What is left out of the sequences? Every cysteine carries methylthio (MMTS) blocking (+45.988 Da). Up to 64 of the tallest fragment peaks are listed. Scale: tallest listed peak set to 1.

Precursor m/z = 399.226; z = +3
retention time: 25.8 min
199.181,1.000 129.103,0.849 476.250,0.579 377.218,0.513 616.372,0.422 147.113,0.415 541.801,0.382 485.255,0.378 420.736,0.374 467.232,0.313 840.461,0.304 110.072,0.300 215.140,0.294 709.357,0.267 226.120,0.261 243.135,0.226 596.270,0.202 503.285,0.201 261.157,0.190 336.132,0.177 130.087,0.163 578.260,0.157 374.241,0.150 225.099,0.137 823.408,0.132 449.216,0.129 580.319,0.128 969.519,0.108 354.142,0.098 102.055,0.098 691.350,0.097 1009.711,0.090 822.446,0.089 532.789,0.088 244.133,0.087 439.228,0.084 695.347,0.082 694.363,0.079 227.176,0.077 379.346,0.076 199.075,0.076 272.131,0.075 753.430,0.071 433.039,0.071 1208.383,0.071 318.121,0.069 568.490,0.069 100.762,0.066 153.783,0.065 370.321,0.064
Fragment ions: 147.113 y(1) +K; 261.157 y(2) +N; 374.241 y(3) +L; 503.285 y(4) +E; 616.372 y(5) +L; 753.430 y(6) +H; 377.218 y(6)^2; 840.461 y(7) +S; 420.736 y(7)^2; 969.519 y(8) +E; 485.255 y(8)^2; 541.801 y(9)^2 +I; 227.176 b(2) +LI; 580.319 b(5) +ESH; 822.446 b(7) +LE; 129.103 y(1)-H2O; 130.087 y(1)-NH3; 244.133 y(2)-NH3; 476.250 y(8)-H2O^2; 532.789 y(9)-H2O^2; 199.181 a(2); 215.140 internal IE-CO; 225.099 internal SH; 243.135 internal IE; 336.132 internal ESH-H2O; 354.142 internal ESH; 102.055 immonium E; 110.072 immonium H
Sequence: LIESHLELNK
Est. probability: 99%
Modifications: none | Intensity explained: 75% | Cleavages seen: 9 of 9 | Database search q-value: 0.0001 | Protein match: Aspartate aminotransferase, mitochondrial (AAT1, Q01802) | Organism: Saccharomyces cerevisiae | Order taken from the database: none

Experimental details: The biological source of the sample is Saccharomyces cerevisiae. The enzyme used for digestion was trypsin.